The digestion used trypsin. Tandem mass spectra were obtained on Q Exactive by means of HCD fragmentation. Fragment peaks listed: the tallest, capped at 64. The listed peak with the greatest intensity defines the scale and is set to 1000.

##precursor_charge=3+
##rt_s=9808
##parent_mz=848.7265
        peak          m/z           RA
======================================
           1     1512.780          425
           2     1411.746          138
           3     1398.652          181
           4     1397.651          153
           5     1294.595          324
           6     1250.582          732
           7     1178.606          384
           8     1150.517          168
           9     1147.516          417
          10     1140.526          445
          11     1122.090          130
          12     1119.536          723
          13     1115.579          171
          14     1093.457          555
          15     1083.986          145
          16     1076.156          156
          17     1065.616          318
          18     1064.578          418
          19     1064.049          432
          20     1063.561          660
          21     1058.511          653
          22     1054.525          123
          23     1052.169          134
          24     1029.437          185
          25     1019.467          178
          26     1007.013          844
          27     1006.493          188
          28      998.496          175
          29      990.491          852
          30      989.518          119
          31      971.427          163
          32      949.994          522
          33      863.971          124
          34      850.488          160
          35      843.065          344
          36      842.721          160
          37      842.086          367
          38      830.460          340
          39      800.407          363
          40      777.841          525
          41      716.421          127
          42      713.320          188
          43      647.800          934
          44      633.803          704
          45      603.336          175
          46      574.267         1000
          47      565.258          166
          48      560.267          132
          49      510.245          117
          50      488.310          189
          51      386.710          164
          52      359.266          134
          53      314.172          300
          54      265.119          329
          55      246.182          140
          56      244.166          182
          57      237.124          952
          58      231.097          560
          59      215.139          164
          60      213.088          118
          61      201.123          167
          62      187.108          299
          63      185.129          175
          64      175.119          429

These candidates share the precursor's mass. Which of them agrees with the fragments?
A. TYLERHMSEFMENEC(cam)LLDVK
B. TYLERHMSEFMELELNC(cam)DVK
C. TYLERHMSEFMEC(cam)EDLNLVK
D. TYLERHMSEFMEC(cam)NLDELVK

D fits best. Matched b and y ions by option: 17 for A, 17 for B, 20 for C and 24 for D.

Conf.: 99%
What each peak is: 574.267 is b9++, 237.124 is a2, 647.800 is b10++, 990.491 is y8, 1250.582 is y10, 1119.536 is y9, 1093.457 is b17++, 777.841 is b12++, 1140.526 is y18++, 1147.516 is b9, 800.407 is b6, 830.460 is y7, 265.119 is b2, 1294.595 is b10, 488.310 is y4, 713.320 is b11++, 1398.652 is y11 13C, 1019.467 is y16++, 603.336 is y5, 565.258 is b9-H2O++, 971.427 is b15++, 842.721 is precursor-H2O+++, 1397.651 is y11, 1083.986 is y17++, 246.182 is y2, 359.266 is y3, 560.267 is y9++, 716.421 is y6